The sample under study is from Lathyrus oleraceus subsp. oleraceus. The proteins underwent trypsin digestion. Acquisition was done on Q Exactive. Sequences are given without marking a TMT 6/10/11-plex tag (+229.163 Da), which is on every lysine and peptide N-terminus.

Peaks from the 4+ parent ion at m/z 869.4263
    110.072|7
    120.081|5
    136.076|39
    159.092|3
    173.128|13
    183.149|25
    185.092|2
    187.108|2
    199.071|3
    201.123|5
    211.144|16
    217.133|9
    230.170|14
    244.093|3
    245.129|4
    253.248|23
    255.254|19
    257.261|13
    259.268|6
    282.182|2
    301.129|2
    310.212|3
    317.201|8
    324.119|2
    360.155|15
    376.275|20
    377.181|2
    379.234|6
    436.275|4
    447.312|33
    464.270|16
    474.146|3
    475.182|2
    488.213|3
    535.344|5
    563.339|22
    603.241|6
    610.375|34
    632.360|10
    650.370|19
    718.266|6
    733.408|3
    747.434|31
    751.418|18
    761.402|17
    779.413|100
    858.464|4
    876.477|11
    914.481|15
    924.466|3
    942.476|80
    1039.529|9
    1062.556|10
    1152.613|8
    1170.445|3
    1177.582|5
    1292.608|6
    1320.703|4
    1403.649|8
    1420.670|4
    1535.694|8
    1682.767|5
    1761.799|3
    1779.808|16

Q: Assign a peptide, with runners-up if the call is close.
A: SFVSEYPIVSIEDPFDQDDWEHYAK - confident, 99%

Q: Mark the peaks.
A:
ion	m/z
immonium H	110.072
immonium F	120.081
immonium Y	136.076
immonium W	159.092
int. SI-CO	173.128
int. PI-CO	183.149
int. VS	187.108
int. SI	201.123
int. PI	211.144
int. PF-CO	217.133
whole tag	230.170
int. DQ	244.093
int. PF	245.129
int. HY	301.129
int. PIV	310.212
b1	317.201
int. DPF	360.155
y1	376.275
a2	436.275
y2	447.312
b2	464.270
int. DQDD	474.146
int. DPFD	475.182
int. PFDQ	488.213
a3	535.344
b3	563.339
int. PFDQD	603.241
y3	610.375
b4-H2O	632.360
b4	650.370
int. PFDQDD	718.266
y4	747.434
a5	751.418
b5-H2O	761.402
b5	779.413
y5-H2O	858.464
y5	876.477
a6	914.481
b6-H2O	924.466
b6	942.476
b7	1039.529
y6	1062.556
b8	1152.613
y7	1177.582
y8	1292.608
b10-H2O	1320.703
y9-NH3	1403.649
y9	1420.670
y10	1535.694
y11	1682.767
y12-H2O	1761.799
y12	1779.808

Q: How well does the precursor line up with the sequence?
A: Since the calculated m/z is 869.4250, the error works out to +1.5 ppm.

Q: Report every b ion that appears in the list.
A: b1, b2, b3, b4, b5, b6, b7 and b8.

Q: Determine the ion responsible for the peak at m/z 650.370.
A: The peak at m/z 650.370 is the ion b4, which here means the first 4 residues (SFVS), charge 1+.

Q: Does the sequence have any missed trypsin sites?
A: There are none.